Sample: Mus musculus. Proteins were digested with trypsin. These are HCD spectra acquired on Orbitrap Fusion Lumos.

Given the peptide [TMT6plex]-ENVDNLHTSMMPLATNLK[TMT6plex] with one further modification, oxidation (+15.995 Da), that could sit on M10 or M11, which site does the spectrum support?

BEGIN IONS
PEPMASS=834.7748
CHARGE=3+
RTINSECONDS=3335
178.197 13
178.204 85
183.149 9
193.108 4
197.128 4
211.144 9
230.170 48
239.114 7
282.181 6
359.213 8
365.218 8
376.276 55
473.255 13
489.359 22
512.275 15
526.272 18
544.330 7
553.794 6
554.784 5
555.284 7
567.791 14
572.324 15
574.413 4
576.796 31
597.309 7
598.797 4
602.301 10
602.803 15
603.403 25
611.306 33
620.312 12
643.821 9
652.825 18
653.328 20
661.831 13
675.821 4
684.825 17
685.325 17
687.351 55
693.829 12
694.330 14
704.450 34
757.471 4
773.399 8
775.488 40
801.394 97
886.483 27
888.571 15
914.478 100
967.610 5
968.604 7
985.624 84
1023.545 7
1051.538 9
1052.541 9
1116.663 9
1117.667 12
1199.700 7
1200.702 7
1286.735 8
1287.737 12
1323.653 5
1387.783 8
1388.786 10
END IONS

When tested against b10 2+ at 693.829 and y8 at 1116.663, the placement at M10 holds and the placement at M11 does not. The site is M10, and the peptide is written [TMT6plex]-ENVDNLHTSM[Oxidation]MPLATNLK[TMT6plex].

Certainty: 0.98
Fragment assignments: PL-CO internal at 183.15, PL internal at 211.14, cleaved tag at 230.17, HT internal at 239.11, PLA internal at 282.18, b1 at 359.21, y1 at 376.28, b2 at 473.26, y2 at 489.36, b7 2+ at 526.27, a3 at 544.33, b8-H2O 2+ at 567.79, b3 at 572.32, b8 2+ at 576.80, y3 at 603.40, b9-H2O 2+ at 611.31, b9 2+ at 620.31, b10-H2O 2+ at 684.83, b10-H2O 2+ isotope at 685.33, b4 at 687.35, b10 2+ at 693.83, b10 2+ isotope at 694.33, y4 at 704.45, y5-H2O at 757.47, a5 at 773.40, y5 at 775.49, b5 at 801.39, a6 at 886.48, y6 at 888.57, b6 at 914.48, y7-H2O at 967.61, y7-NH3 at 968.60, y7 at 985.62, a7 at 1023.55, b7 at 1051.54, b7 isotope at 1052.54, y8 at 1116.66, y8 isotope at 1117.67, y9-CH4SO at 1199.70, y9-CH4SO isotope at 1200.70, y10-CH4SO at 1286.74, y10-CH4SO isotope at 1287.74, y11-CH4SO at 1387.78, y11-CH4SO isotope at 1388.79